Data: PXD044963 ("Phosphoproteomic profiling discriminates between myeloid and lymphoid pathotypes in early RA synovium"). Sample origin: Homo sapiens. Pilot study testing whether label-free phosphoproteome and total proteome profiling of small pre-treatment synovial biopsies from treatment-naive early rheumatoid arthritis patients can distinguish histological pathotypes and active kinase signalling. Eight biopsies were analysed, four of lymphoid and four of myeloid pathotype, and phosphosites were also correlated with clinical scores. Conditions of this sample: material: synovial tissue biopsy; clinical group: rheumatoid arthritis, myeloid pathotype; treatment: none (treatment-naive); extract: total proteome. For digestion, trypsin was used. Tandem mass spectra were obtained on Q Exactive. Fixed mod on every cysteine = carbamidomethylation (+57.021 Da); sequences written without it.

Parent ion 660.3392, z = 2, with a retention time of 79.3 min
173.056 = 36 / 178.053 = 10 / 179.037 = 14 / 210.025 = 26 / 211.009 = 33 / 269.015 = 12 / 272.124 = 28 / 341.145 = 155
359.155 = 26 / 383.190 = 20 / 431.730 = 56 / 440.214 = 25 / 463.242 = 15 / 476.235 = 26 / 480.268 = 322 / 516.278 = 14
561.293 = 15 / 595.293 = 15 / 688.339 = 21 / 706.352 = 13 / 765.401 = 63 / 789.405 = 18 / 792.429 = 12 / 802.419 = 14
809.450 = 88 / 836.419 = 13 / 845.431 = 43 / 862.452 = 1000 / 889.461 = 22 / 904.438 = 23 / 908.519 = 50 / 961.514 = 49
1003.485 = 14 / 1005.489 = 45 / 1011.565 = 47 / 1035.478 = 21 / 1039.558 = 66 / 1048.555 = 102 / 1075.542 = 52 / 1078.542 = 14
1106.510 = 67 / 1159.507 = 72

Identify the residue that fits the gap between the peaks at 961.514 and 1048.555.
The match is serine (S): gap 87.041, residue mass 87.032.

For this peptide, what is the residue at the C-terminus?
Arginine (R).

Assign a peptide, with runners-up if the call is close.
[+43.0058]-EVSVPGLDPAHR
Match confidence: 0.85
Next best: other (confidence 0.15)

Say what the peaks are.
b1 at 173.06, b2 at 272.12, b3-H2O at 341.15, b3 at 359.16, internal PGLD at 383.19, y8(2+) at 431.73, b4-H2O at 440.21, y4-NH3 at 463.24, y4 at 480.27, y5 at 595.29, y7 at 765.40, y8-NH3 at 845.43, y8 at 862.45, y9 at 961.51, y10 at 1048.56